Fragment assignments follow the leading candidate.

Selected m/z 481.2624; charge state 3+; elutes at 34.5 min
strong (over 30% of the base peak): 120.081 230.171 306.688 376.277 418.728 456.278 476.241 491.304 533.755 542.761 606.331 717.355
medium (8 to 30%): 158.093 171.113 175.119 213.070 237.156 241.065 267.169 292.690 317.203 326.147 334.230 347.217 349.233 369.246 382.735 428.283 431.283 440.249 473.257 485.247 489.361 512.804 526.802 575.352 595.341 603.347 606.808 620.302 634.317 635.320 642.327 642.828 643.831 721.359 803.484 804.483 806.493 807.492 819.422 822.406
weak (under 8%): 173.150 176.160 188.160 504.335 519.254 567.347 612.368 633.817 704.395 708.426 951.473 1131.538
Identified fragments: [(376.277, "y1 +K[+229.1629]"), (491.304, "y2 +D"), (606.331, "y3 +D"), (721.359, "y4 +D"), (822.406, "y5 +T"), (317.203, "b1 +[+229.1629]-S"), (237.156, "b2++ +R"), (418.728, "b5++ +FTD"), (951.473, "b6 +D"), (476.241, "b6++"), (533.755, "b7++ +D"), (456.278, "b2-NH3"), (603.347, "b3-NH3"), (704.395, "b4-NH3"), (819.422, "b5-NH3"), (120.081, "Imm-F"), (230.171, "tag ion")]
Leading candidate: [+229.1629]-SRFTDDDK[+229.1629]
Probability correct: 99%
Alternative assignments: n/a
Mods: a TMT 6/10/11-plex tag on the N-terminus and a TMT 6/10/11-plex tag on K8 | Molecular formula: C56[13C]8H102N14[15N]2O21 | Precursor mass error: +2.7 ppm | Backbone bonds with an ion: 7 of 7 | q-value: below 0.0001 | Order not fixed by the main ion series: none
Looks chimeric with: [+229.1629]-RPEIPTEQSR/3 at m/z 481.27, with y1 175.119, y4 519.254, b3 612.368, y5 620.302, y6 717.355

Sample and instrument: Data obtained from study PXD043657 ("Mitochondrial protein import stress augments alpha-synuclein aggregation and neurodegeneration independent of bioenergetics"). The biological source of the sample is Mus musculus. Recorded for this sample: material: spinal cord, Triton X-100 insoluble fraction; extract: 0.5% Triton X-100 insoluble fraction. The proteins had been digested by trypsin. The instrument in this experiment was Orbitrap Fusion Lumos.